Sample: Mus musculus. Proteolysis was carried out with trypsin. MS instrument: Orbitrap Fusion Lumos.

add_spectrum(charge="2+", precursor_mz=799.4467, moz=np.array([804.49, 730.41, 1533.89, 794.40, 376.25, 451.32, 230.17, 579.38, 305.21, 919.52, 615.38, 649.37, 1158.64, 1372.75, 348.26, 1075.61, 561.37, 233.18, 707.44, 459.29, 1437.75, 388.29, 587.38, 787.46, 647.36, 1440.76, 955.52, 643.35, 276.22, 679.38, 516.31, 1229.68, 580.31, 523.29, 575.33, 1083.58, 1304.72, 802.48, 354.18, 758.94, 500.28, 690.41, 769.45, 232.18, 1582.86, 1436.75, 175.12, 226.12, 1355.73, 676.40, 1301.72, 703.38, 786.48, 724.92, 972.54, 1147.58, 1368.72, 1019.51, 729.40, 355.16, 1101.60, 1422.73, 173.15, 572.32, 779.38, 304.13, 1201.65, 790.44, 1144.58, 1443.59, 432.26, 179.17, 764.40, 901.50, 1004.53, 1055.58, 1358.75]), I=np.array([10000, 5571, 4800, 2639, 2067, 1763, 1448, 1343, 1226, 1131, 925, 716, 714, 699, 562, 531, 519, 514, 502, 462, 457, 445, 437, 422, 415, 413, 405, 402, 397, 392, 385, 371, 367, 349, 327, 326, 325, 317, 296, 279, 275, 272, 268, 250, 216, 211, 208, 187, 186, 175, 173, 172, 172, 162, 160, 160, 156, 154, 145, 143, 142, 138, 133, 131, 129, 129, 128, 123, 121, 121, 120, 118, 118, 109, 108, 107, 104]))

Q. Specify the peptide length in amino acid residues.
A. It contains 9 residues.

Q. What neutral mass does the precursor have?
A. The neutral mass is 1596.879 Da, from (m/z − 1.00728) × 2.

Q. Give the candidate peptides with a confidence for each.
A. [TMTpro]-AM[Oxidation]GVDPQQK[TMTpro] (0.99)

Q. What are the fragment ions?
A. 226.12: internal PQ, 304.13: internal M[Oxidation]GV, 305.21: intact tag, 348.26: a1, 354.18: internal PQQ, 376.25: b1, 451.32: y1, 459.29: b2-CH4SO, 516.31: b3-CH4SO, 523.29: b2, 561.37: y2-H2O, 579.38: y2, 580.31: b3, 615.38: b4-CH4SO, 679.38: b4, 690.41: y3-NH3, 707.44: y3, 730.41: b5-CH4SO, 786.48: y4-H2O, 787.46: y4-NH3, 790.44: prec-H2O²⁺, 794.40: b5, 804.49: y4, 901.50: y5-H2O, 919.52: y5, 955.52: b7-CH4SO, 1019.51: b7, 1075.61: y7, 1083.58: b8-CH4SO, 1147.58: b8, 1158.64: y8-CH4SO

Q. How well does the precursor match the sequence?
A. The theoretical value, m/z 799.4468, yields a relative error of -0.1 ppm.